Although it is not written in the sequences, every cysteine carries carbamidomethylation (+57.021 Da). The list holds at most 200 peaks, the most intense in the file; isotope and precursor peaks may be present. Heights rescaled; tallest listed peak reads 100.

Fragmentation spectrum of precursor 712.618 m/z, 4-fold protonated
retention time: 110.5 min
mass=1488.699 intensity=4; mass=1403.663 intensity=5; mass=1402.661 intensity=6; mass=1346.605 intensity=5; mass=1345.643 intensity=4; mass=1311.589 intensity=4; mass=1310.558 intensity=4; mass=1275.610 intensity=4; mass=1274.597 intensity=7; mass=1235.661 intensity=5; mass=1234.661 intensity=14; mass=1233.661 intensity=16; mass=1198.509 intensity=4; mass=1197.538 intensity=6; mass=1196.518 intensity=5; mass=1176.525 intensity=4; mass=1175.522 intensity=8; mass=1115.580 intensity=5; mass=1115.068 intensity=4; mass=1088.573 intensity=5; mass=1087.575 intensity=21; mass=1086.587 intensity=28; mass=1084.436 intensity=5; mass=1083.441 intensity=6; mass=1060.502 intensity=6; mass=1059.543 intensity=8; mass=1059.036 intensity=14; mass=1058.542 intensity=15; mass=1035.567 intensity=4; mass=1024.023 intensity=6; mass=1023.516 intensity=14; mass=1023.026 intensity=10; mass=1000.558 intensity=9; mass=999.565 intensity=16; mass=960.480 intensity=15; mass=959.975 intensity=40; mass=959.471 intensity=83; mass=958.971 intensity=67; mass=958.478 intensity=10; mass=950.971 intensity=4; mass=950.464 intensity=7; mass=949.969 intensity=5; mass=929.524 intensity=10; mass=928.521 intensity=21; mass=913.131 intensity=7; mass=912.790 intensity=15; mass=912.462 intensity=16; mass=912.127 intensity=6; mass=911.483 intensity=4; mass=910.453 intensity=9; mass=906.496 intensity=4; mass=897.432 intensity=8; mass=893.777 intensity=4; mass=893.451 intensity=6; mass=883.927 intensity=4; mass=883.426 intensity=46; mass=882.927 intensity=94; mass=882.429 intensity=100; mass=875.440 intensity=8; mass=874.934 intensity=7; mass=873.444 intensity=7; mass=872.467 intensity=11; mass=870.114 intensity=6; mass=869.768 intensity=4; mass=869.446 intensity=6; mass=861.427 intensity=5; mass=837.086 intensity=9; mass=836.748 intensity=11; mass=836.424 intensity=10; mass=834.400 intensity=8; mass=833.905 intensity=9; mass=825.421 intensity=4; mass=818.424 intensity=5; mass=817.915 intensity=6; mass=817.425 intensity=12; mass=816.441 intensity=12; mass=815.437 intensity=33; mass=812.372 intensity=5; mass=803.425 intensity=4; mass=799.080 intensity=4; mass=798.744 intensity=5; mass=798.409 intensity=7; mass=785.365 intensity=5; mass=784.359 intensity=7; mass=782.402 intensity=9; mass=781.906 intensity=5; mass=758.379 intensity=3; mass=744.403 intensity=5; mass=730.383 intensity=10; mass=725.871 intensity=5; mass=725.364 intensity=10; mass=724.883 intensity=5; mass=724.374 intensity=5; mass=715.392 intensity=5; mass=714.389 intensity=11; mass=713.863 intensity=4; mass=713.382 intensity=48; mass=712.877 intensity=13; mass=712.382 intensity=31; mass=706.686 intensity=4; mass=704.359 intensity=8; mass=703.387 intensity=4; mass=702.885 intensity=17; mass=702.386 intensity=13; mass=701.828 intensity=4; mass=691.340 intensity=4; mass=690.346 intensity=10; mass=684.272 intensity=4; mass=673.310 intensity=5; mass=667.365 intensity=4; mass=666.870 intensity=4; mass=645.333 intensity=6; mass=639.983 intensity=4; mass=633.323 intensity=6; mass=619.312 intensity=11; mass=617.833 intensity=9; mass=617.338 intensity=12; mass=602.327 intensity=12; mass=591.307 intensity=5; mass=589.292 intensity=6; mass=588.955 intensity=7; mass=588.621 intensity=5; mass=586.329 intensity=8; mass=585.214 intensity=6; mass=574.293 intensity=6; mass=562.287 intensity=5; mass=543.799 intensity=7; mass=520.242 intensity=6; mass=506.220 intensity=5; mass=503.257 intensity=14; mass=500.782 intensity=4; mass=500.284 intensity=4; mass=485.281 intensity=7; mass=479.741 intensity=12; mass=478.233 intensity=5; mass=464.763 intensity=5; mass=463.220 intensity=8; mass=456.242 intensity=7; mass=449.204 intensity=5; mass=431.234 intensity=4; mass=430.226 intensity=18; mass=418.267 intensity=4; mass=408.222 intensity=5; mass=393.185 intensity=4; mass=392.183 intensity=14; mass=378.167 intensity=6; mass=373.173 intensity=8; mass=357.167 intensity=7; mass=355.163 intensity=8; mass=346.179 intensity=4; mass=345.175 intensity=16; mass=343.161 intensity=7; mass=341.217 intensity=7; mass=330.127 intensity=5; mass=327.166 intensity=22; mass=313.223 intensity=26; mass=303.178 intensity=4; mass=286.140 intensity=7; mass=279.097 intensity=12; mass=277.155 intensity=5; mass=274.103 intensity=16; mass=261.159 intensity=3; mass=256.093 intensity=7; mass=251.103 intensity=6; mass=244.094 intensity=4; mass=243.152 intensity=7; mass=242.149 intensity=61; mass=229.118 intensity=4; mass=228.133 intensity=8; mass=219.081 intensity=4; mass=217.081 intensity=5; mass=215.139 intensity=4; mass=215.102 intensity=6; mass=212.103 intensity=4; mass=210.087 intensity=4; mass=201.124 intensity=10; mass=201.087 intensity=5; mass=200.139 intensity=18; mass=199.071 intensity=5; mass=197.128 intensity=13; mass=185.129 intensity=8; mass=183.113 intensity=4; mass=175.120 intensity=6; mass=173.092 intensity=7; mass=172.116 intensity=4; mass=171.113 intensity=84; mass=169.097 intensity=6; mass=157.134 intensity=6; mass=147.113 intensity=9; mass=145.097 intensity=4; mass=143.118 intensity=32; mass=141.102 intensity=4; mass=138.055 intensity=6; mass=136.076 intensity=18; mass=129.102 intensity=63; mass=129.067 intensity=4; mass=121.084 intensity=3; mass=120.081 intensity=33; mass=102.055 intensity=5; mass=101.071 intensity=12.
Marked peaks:
101.071	immonium Q
102.055	immonium E
120.081	immonium F
121.084	immonium F isotope
129.067	internal-GA
129.102	y1-H2O
136.076	immonium Y
141.102	internal-PA-CO
143.118	a2
147.113	y1
169.097	internal-PA
171.113	b2
172.116	b2 isotope
197.128	internal-LT-H2O
200.139	internal-AK
215.102	internal-VD
215.139	internal-LT
228.133	internal-GAV
242.149	b3
243.152	b3 isotope
251.103	internal-DY-CO
277.155	internal-YL
279.097	internal-DY
286.140	internal-AVD
313.223	a4
330.127	internal-DDV
341.217	b4
343.161	internal-GAVD
355.163	internal-PADA
378.167	internal-VDY
392.183	internal-DYL
393.185	internal-DYL isotope
408.222	y7++
430.226	y4
431.234	y4 isotope
449.204	internal-AVDY
456.242	b5
463.220	internal-DYLA
464.763	y8++
500.284	y9++
500.782	y9++ isotope
543.799	y10++
585.214	internal-PADADD
586.329	y5
617.338	y11++
619.312	b6
666.870	y12++
667.365	y12++ isotope
724.374	y13++
758.379	b15++
781.906	y14++
782.402	y14++ isotope
798.409	y7-NH3
803.425	b8
815.437	y7
816.441	y7 isotope
817.425	y15++
836.424	y23+++
869.446	y24+++
874.934	y16++
875.440	y16++ isotope
910.453	y17++
911.483	y8-NH3
912.127	y26+++
912.462	y26+++ isotope
912.790	y26+++ 2nd isotope
913.131	y26+++ 3rd isotope
928.521	y8
929.524	y8 isotope
949.969	y18-H2O++
950.464	y18-NH3++
950.971	y18-NH3++ isotope
958.971	y18++
959.471	y18++ isotope
959.975	y18++ 2nd isotope
960.480	y18++ 3rd isotope
999.565	y9
1023.026	y19++
1058.542	y20++
1059.036	y20++ isotope
1059.543	y20++ 2nd isotope
1086.587	y10
1115.068	y21++
1233.661	y11
1234.661	y11 isotope
1235.661	y11 2nd isotope
What it could be:
  LGAVDYLAKPADADDVFSALTQRPGEK (very strong)
Modifications: none | Chemical formula: C126H199N33O42 | Calculated mass: 2846.4450 Da | Matched intensity: 53% | Bonds covered: 23 of 26 | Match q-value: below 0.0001 | Neutral mass: 2846.443 Da | Order not fixed by the main ion series: T21-Q22, P24-E26
Probable second peptide in the scan: ALIDQGVDILTQHTDTTAPMQVAEQR/4 at m/z 713.61, with y1 175.120, b2 185.129, y2 303.178, y4 503.257, y5 602.327, y6 730.383, y7 861.427, y8 958.478

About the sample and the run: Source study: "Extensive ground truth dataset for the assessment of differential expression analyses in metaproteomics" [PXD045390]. Cleaved with trypsin. The instrument was Orbitrap Exploris 480, and the fragmentation method was HCD.